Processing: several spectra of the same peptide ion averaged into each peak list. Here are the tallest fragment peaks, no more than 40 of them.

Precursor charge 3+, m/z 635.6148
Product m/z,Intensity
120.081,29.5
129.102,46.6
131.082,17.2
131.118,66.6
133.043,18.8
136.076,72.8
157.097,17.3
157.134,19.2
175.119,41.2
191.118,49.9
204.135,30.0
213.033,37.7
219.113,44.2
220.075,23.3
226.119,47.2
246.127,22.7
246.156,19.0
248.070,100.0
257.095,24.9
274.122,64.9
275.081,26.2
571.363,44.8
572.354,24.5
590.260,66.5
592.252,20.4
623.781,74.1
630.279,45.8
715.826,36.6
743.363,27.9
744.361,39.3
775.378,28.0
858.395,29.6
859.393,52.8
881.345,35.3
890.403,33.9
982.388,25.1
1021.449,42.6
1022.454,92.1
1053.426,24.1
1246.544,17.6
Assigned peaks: 129.102 = y1-H2O | 133.043 = imm C(cam) | 204.135 = y2 | 246.127 = a2 | 274.122 = b2 | 590.260 = y5 | 623.781 = y11²⁺ | 715.826 = y13²⁺ | 775.378 = y7 | 890.403 = y8 | 1021.449 = y9
Proposed sequence: LC(+57.02)NSPSPQMN(+0.98)GKPC(+57.02)EGK, 99%
Modified residues: carbamidomethylation on C2, deamidation on N10 and carbamidomethylation on C14
Formula: C76H125N23O28S3
Matched intensity: 29%
Bonds covered: 8 of 16
Order not shown by the fragments: L1-C2, N3-S4, P5-S6, P7-Q8, G11-K12, P13-E15, G16-K17

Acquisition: The sample comes from Escherichia coli. MS2 fragmentation method: HCD.